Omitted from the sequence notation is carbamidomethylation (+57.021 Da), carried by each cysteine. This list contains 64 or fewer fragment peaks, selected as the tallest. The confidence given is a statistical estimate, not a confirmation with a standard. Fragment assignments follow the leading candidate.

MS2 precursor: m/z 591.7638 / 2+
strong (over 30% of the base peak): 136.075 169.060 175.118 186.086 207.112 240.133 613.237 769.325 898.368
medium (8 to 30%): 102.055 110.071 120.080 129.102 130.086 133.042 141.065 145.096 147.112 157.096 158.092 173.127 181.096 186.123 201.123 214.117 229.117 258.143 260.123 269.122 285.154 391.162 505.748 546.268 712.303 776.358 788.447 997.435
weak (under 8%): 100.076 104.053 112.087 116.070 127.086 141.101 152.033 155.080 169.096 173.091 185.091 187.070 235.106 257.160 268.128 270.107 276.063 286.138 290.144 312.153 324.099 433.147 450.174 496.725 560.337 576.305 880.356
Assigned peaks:
ion	m/z
y1	175.118
y2	290.144
y3	450.174
y4	613.237
y5	712.303
y6	769.325
y7	898.368
y8	997.435
b2	186.086
b3	285.154
y3-NH3	433.147
y7-H2O	880.356
b2-NH3	169.060
b3-NH3	268.128
a2	158.092
a3	257.160
internal GV-CO	129.102
internal GV	157.096
internal NV-CO	186.123
internal EG	187.070
internal VE-CO	201.123
internal NV	214.117
internal VE	229.117
internal CD	276.063
internal VEG	286.138
internal YC	324.099
imm. E	102.055
imm. R-NH3	112.087
imm. C(cam)	133.042
imm. Y	136.075
Best match: ANVEGVYCDR
Certainty: 0.99
Modified residues: only the fixed ones | Error: -0.4 ppm | Share of listed intensity explained: 62% | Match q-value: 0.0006 | Precursor neutral mass: 1181.513 Da | Order not shown by the fragments: A1-N2

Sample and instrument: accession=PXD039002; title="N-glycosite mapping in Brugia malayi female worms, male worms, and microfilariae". Species sampled: Brugia malayi. Sample details: material: microfilariae; time: microfilariae; treatment: PNGase F deglycosylation in 18O water; extract: total tryptic peptides (no enrichment). The proteins underwent trypsin digestion. These are HCD spectra acquired on Q Exactive.